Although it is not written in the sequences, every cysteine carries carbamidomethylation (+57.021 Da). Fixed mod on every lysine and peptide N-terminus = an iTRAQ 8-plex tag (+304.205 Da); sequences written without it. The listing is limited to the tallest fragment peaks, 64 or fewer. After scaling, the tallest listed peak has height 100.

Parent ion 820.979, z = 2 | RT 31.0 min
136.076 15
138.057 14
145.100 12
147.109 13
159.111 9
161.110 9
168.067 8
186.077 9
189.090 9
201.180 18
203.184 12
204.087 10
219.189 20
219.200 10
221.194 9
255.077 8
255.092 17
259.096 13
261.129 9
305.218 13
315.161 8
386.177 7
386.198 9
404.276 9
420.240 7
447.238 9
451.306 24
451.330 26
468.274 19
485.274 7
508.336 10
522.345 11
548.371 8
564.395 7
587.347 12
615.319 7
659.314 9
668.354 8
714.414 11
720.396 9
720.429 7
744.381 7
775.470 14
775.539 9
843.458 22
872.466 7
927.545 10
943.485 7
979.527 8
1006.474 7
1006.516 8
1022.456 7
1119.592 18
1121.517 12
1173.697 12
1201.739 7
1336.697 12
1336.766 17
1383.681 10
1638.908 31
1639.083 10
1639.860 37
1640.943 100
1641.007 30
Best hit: YFVEYIAK
Certainty: 98%
PTMs: only the fixed ones | Elemental formula: C66[13C]14H121N15[15N]2O19 | Monoisotopic mass: 1639.9435 Da | Cleavages seen: 5 of 7 | Stretches of unproven order: F2-V3, A7-K8
Interpreted peaks: 522.345 (y2), 927.545 (y5), 1173.697 (y7), 587.347 (y7(2+)), 468.274 (b1), 714.414 (b3), 843.458 (b4), 1006.516 (b5), 1119.592 (b6), 1640.943 (prec), 136.076 (immonium Y)

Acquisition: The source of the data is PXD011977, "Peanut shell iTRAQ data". The sample under study is from Arachis hypogaea. Sample conditions: run type: fraction series; material: shell; extract: high-pH reversed-phase peptide fraction; itraq channels: mixed treatment conditions. The sample was digested using trypsin. Instrument for these spectra: TripleTOF 5600.